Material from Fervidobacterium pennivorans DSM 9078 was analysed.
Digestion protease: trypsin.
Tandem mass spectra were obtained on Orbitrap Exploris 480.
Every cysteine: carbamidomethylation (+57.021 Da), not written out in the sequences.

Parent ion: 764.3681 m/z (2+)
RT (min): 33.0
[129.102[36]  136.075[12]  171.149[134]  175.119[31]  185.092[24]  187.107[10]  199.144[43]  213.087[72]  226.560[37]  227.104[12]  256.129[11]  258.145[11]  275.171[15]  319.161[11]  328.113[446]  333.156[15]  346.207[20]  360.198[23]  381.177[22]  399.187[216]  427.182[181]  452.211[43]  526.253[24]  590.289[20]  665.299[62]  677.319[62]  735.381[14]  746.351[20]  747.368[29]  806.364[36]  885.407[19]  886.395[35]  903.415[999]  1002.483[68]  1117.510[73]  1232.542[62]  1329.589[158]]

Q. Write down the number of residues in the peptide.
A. 14 residues long.

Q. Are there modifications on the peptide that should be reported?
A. Modifications to report: none.

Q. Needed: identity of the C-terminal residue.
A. Arginine, i.e. R.

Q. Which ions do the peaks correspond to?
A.
y1	175.119
y3	360.198
y5	590.289
y6	677.319
y7	806.364
y8	903.415
y8^2	452.211
y9	1002.483
y10	1117.510
y11	1232.542
y12	1329.589
y12^2	665.299
b2	199.144
b5	526.253
y8-H2O	885.407
y8-NH3	886.395
a2	171.149
PD-CO internal	185.092
PD internal	213.087
PE internal	227.104
PDD internal	328.113
VPDD internal	427.182

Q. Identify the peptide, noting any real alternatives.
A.
1) VVPDDVPESTEANR: 99%

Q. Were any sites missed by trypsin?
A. None.

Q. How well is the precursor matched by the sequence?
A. By calculation the m/z is 764.3679, which means an error of +0.2 ppm.

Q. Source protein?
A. Uridine kinase (Ferpe_0373, H9UAH0), residues 510 to 523.

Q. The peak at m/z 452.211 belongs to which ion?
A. m/z 452.211 is identified as y8^2, representing the last 8 residues (PESTEANR), charge 2+.